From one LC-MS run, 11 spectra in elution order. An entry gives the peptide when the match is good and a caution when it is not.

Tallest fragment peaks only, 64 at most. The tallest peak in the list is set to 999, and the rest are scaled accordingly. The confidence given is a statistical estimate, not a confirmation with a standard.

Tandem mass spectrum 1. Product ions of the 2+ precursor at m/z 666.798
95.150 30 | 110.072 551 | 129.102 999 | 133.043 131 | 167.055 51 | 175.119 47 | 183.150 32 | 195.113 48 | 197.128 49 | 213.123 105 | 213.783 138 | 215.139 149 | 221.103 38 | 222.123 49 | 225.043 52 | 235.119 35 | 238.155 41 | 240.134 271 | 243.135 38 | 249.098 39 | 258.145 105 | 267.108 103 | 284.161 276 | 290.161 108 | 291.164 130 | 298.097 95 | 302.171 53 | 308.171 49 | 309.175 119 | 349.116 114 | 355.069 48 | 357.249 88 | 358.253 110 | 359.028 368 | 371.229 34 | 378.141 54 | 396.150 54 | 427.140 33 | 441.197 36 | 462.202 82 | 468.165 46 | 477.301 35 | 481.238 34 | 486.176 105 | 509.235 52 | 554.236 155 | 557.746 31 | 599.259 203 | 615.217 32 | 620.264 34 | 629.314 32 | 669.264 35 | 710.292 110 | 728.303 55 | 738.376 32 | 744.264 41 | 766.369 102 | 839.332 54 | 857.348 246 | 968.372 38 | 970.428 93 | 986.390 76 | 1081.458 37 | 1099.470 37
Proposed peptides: {"KEIEEHC[Carbamidomethyl]SMLG": "low"}
Peak labels:
H immonium 110.072
C(cam) immonium 133.043
b2-H2O+ 240.134
b2+ 258.145
b3+ 371.229
b5+ 629.314
a6+ 738.376
b6+ 766.369

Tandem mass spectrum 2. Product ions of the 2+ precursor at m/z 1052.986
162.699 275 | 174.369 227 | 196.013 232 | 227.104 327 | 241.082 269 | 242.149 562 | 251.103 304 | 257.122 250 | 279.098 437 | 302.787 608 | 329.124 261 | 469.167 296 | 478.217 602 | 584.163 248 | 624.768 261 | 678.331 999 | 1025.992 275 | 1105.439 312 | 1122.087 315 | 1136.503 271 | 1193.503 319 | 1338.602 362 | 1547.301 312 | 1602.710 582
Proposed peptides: {"LQEQNDLQTNNESLTDDK": "low"}
Peak labels:
b2+ 242.149
y4+ 478.217
y6+ 678.331
y10+ 1136.503

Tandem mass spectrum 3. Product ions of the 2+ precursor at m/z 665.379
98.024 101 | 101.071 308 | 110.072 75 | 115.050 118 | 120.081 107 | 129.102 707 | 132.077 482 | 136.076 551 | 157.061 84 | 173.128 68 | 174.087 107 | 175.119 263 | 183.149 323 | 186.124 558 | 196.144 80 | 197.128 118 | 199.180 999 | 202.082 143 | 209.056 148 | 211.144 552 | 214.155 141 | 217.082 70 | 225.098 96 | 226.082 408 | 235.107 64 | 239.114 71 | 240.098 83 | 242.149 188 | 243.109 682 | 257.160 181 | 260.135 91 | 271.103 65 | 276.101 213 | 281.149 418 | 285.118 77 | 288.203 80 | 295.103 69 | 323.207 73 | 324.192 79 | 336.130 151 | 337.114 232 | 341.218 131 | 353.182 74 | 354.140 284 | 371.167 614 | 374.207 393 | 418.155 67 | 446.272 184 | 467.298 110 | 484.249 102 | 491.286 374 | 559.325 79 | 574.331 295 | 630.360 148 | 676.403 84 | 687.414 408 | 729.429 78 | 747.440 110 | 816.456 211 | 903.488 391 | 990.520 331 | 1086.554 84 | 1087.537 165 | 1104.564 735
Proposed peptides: {"NQQIVAGKPLYV": "very high"}
Peak labels:
Q immonium 101.071
Y immonium 136.076
b2-H2O+ 225.098
b2-NH3+ 226.082
b2+ 243.109
int. AGK 257.160
y2+ 281.149
int. QIV 341.218
b3-NH3+ 354.140
b3+ 371.167
int. PLY 374.207
b4+ 484.249
y4+ 491.286
y6+ 676.403
y7+ 747.440

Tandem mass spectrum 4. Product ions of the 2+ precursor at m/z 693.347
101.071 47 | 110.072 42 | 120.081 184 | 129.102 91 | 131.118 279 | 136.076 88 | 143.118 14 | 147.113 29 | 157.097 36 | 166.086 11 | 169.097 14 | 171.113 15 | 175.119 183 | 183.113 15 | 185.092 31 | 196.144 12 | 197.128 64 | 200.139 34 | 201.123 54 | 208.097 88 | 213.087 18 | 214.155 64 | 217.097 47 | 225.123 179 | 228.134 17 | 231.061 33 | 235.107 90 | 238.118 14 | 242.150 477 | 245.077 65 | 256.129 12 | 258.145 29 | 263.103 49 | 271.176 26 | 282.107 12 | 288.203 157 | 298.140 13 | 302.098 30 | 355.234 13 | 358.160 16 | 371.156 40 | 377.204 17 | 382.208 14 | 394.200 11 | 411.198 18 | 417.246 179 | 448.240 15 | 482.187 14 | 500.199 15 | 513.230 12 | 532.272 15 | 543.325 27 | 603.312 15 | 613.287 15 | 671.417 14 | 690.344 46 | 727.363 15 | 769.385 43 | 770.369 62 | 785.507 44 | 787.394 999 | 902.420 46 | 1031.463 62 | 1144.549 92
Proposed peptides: {"LQIEDPSADELR": "very high"}
Peak labels:
Q immonium 101.071
int. PS-CO 157.097
y1+ 175.119
int. PS 185.092
int. DP 213.087
a2+ 214.155
b2-NH3+ 225.123
int. PSA-H2O 238.118
b2+ 242.150
int. ED 245.077
int. PSA 256.129
y2-NH3+ 271.176
y2+ 288.203
b3+ 355.234
int. IED 358.160
int. DPSA 371.156
y7++ 394.200
y3+ 417.246
int. PSADE 500.199
y4+ 532.272
y5+ 603.312
int. PSADEL 613.287
y6+ 690.344
y7-H2O+ 769.385
y7-NH3+ 770.369
y7+ 787.394
y8+ 902.420
y9+ 1031.463
y10+ 1144.549

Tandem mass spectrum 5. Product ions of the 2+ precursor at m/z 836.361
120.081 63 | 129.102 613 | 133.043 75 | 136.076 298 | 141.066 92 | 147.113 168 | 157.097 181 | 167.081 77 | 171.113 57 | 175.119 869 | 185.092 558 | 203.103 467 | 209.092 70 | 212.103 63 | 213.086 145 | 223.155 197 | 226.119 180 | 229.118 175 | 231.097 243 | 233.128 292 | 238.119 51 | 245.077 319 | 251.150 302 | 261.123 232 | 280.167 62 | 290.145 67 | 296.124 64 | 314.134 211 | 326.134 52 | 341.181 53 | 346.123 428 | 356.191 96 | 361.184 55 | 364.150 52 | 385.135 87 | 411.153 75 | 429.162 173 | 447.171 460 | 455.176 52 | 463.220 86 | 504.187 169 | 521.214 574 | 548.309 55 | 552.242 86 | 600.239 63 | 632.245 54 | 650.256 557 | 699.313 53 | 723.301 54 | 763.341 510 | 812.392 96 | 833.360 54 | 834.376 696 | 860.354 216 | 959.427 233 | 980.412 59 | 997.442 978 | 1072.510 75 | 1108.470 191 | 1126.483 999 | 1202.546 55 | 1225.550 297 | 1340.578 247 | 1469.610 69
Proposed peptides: {"TTEDVEYAIEC[Carbamidomethyl]ADR": "very high"}
Peak labels:
C(cam) immonium 133.043
Y immonium 136.076
y1+ 175.119
b2-H2O+ 185.092
b2+ 203.103
int. TE-H2O 213.086
int. VE 229.118
int. TE 231.097
int. ED 245.077
y2+ 290.145
b3-H2O+ 314.134
int. TED 346.123
y3+ 361.184
int. EYA 364.150
b4-H2O+ 429.162
b4+ 447.171
int. VEYA 463.220
y4-NH3+ 504.187
y4+ 521.214
y5-H2O+ 632.245
y5+ 650.256
y6+ 763.341
y7+ 834.376
y8-NH3+ 980.412
y8+ 997.442
y9-H2O+ 1108.470
y9+ 1126.483
y10+ 1225.550
y11+ 1340.578
y12+ 1469.610

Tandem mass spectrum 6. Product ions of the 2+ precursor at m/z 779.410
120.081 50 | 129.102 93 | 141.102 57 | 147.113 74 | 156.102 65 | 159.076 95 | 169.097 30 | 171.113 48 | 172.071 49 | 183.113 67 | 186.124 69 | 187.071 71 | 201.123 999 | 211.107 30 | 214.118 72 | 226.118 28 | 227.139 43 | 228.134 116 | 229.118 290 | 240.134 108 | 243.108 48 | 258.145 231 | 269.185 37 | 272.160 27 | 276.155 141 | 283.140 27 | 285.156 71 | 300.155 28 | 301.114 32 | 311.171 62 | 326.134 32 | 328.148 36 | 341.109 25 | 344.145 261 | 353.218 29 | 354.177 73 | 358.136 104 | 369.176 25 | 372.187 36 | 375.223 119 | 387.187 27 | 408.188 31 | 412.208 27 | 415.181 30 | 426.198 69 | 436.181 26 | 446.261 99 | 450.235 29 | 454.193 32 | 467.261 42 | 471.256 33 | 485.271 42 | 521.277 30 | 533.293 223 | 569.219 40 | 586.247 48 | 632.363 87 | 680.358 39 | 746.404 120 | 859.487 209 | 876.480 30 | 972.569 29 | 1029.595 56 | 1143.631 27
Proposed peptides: {"DIDANGILNVSAVEK": "very high"}
Peak labels:
y1-H2O+ 129.102
y1+ 147.113
int. SA 159.076
int. GI 171.113
int. NG 172.071
int. NV-CO 186.124
int. DA 187.071
a2+ 201.123
b2-H2O+ 211.107
int. NV 214.118
int. LN 228.134
b2+ 229.118
int. ANG 243.108
y2-H2O+ 258.145
y2+ 276.155
int. NGI 285.156
int. IDA 300.155
int. DAN 301.114
b3-H2O+ 326.134
b3+ 344.145
int. DANG 358.136
int. NVSA 372.187
y3+ 375.223
a4+ 387.187
b4+ 415.181
y4+ 446.261
y5+ 533.293
b6-NH3+ 569.219
b6+ 586.247
y6+ 632.363
y7+ 746.404
y8+ 859.487
y9+ 972.569
y10+ 1029.595
y11+ 1143.631

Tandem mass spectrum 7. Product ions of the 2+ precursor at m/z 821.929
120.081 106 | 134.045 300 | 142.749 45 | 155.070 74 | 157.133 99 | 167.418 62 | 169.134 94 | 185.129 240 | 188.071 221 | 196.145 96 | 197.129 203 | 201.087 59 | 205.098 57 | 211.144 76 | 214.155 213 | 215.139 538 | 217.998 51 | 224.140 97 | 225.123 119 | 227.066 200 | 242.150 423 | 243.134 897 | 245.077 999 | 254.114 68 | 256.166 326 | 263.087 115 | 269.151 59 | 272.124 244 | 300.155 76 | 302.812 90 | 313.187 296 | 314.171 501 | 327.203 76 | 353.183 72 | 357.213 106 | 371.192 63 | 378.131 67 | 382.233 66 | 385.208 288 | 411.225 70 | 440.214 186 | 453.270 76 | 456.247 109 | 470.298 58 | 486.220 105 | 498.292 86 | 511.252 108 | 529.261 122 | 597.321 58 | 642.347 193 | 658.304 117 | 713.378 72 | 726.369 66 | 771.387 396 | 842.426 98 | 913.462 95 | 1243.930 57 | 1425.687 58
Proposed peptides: {"IEAALSDALAALQIED": "high"}
Peak labels:
y1+ 134.045
int. AL-CO 157.133
int. AL 185.129
int. EA 201.087
int. LQ-CO 214.155
a2+ 215.139
b2-H2O+ 225.123
int. LQ 242.150
b2+ 243.134
y2-H2O+ 245.077
int. EAA-H2O 254.114
int. AAL 256.166
y2+ 263.087
int. EAA 272.124
int. DAL 300.155
int. ALQ 313.187
b3+ 314.171
int. ALAA 327.203
int. QIE-H2O 353.183
a4+ 357.213
int. QIE 371.192
b4+ 385.208
a5+ 470.298
y4-H2O+ 486.220
b5+ 498.292
b8+ 771.387

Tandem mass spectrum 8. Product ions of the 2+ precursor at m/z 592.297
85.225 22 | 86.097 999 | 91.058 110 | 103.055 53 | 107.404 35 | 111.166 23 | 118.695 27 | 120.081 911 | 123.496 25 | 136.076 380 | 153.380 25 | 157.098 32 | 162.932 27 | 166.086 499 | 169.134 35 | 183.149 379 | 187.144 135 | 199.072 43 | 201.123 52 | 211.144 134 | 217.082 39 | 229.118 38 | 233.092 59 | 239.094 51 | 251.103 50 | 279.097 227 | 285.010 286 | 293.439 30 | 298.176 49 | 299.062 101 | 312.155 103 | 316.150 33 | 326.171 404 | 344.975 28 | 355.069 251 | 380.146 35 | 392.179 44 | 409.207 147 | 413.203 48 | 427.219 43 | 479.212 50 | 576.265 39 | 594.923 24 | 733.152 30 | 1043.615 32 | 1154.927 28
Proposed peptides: {"YDLSPIDTLF": "very high"}
Peak labels:
L/I immonium 86.097
F immonium 120.081
Y immonium 136.076
y1+ 166.086
int. PI-CO 183.149
int. DT-H2O 199.072
int. LS 201.123
int. PI 211.144
int. DT 217.082
int. DL 229.118
a2+ 251.103
b2+ 279.097
int. LSP 298.176
int. DLS 316.150
int. PID 326.171
b3+ 392.179
int. DLSP 413.203
int. PIDT 427.219
b4+ 479.212
b5+ 576.265

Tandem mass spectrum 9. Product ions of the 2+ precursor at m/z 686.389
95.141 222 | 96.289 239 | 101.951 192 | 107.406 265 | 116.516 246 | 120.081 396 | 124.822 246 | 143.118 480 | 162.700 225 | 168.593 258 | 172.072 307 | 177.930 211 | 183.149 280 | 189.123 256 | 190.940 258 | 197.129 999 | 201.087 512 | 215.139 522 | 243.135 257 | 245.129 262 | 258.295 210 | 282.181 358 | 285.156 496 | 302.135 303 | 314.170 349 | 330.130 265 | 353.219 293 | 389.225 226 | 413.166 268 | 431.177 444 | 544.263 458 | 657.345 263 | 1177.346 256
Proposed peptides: {"ITEAEIVSILNGI": "moderate"}
Peak labels:
y2+ 189.123
b2-H2O+ 197.129
b2+ 215.139
y3-H2O+ 285.156
int. TEA 302.135
int. AEI 314.170
int. EAE 330.130
int. TEAE 431.177
b5+ 544.263
b6+ 657.345

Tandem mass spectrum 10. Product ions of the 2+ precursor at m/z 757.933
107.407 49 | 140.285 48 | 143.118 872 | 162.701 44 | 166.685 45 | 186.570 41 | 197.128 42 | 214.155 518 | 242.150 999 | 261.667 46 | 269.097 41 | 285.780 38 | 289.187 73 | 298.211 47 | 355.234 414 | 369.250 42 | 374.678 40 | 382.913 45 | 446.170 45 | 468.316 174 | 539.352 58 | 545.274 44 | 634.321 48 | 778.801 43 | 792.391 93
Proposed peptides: {"[Carbamidomethyl]-IAILAAISAMVDAAK": "moderate"}
Peak labels:
a1+ 143.118
a2+ 214.155
b2+ 242.150
y3+ 289.187
int. AIL 298.211
b3+ 355.234
int. AILA 369.250
b4+ 468.316
b5+ 539.352
y6+ 634.321
y8+ 792.391

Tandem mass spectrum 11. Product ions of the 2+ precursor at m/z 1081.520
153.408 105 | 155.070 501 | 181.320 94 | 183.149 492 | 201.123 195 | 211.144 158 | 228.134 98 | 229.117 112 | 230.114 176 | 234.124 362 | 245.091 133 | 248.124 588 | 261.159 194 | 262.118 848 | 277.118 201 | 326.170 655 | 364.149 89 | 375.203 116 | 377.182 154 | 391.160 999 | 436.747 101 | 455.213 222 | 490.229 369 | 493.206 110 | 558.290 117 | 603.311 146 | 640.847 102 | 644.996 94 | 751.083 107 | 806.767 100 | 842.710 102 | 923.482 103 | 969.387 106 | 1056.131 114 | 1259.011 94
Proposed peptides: {"NFEVLFLTDPIDEYAFTQ": "high"}
Peak labels:
int. PI-CO 183.149
int. EV-CO 201.123
int. PI 211.144
int. EV 229.117
y2-H2O+ 230.114
a2+ 234.124
b2-NH3+ 245.091
y2+ 248.124
int. LF 261.159
b2+ 262.118
int. FE 277.118
int. DPI 326.170
int. EYA 364.149
y3-H2O+ 377.182
b3+ 391.160
int. PIDE 455.213
b4+ 490.229
b5+ 603.311

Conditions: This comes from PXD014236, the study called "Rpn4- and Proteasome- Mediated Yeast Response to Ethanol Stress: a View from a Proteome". The sample material stems from Saccharomyces cerevisiae. Cells lysed by sonication in ProteaseMAX, reduced, alkylated, trypsin digested, desalted on Oasis HLB. Nano LC C18 (120 min gradient) on Q Exactive HF, DDA top 15. Protease used: trypsin. The instrument used was Q Exactive HF.